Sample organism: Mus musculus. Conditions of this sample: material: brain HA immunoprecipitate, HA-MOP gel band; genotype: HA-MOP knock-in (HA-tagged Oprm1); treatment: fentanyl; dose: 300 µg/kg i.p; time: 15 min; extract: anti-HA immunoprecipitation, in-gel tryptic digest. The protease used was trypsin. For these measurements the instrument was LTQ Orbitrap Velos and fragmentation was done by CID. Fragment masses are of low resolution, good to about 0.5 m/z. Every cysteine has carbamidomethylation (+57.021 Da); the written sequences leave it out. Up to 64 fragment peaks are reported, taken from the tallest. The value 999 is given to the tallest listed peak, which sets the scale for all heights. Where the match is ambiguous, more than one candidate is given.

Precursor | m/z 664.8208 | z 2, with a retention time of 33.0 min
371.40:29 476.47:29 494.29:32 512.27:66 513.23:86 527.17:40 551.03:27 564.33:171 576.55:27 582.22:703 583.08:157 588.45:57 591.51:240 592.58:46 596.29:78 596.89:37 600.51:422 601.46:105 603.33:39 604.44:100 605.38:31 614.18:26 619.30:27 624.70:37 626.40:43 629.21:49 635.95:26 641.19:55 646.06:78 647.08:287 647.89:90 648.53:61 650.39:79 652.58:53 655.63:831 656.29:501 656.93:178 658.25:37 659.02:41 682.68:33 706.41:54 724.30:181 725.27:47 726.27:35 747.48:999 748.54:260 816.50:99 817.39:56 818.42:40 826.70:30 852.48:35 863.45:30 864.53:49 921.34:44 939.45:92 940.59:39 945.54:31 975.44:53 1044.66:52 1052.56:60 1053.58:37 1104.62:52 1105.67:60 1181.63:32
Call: HSELDPHPSGPR
Posterior probability: 98%
PTMs: none
Formula: C56H85N19O19
Theoretical neutral mass: 1327.6269 Da
Mass error: +0.1 ppm
Intensity explained: 47%
Cleavages seen: 5 of 11
Organism: Mus musculus
Observed mass: 1327.627 Da
Annotated peaks: 513.23: y5+; 564.33: b5-H2O+; 582.22: b5+; 583.08: b5+ iso1; 650.39: y6+; 655.63: precursor-H2O++; 747.48: y7+; 748.54: y7+ iso1; 816.50: b7+; 817.39: b7+ iso1; 975.44: y9+; 1104.62: y10+